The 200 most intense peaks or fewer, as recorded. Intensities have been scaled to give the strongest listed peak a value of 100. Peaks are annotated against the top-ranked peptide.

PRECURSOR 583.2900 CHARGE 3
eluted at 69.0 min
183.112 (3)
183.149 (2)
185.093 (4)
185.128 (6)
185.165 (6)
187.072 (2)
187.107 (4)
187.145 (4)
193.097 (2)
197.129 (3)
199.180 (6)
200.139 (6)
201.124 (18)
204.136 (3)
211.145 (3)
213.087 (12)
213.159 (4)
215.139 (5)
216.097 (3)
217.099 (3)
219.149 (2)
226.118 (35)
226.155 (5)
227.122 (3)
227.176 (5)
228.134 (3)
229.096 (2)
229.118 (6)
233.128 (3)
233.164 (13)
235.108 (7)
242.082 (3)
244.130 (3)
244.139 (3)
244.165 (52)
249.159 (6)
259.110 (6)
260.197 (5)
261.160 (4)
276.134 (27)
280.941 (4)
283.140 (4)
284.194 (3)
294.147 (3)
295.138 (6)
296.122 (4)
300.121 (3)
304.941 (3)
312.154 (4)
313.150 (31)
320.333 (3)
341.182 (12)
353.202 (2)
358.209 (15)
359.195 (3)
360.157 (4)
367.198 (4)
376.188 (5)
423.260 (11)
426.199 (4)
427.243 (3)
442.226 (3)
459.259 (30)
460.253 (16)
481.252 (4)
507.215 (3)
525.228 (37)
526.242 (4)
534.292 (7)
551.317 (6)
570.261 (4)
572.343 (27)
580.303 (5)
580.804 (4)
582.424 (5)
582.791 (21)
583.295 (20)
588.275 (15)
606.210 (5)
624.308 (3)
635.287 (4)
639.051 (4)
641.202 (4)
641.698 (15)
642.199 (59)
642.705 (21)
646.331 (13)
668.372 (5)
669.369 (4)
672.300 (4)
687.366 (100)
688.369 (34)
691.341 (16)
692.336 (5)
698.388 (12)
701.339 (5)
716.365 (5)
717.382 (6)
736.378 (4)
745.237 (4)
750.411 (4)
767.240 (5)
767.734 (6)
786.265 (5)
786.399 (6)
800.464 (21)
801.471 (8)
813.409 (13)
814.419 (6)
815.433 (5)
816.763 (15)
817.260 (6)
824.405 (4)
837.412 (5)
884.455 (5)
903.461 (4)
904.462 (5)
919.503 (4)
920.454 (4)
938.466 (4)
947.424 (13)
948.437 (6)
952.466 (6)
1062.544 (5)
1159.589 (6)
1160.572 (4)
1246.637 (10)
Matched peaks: 687.37 y6; 244.17 y2; 525.23 PQSPD internal; 688.37 y6 isotope; 313.15 PQS internal; 459.26 y4; 276.13 b2; 572.34 y5; 800.46 y7; 358.21 y3; 588.28 b5; 947.42 b8; 341.18 y3-NH3; 1246.64 y11; 801.47 y7 isotope; 1159.59 y10; 259.11 b2-NH3; 295.14 PQS-H2O internal; 580.30 y10²⁺; 1062.54 y9; 226.16 y2-H2O; 376.19 DFL internal; 360.16 PDF internal; 736.38 y13²⁺; 580.80 y10²⁺ isotope; 672.30 PQSPDF internal; 570.26 b5-H2O; 442.23 y4-NH3; 300.12 SPD internal
Leading candidate: FQPQSPDFLDITNPK at M+1 (prob. 0.90)
Share of listed intensity explained: 43%
Taxon: Homo sapiens
Neutral mass: 1746.848 Da (M+1 peak)
Stretches of unproven order: F1-Q2, P3-Q4, D7-F8, P14-K15

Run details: The origin of the sample is Homo sapiens. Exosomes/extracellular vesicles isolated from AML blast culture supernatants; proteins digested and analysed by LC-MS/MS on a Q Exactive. Sample details: material: exosomes (extracellular vesicles) from AML blasts; clinical group: acute myeloid leukemia; method: LC-MS/MS, Q Exactive. Proteins were proteolysed with trypsin. Fragmentation was carried out by HCD.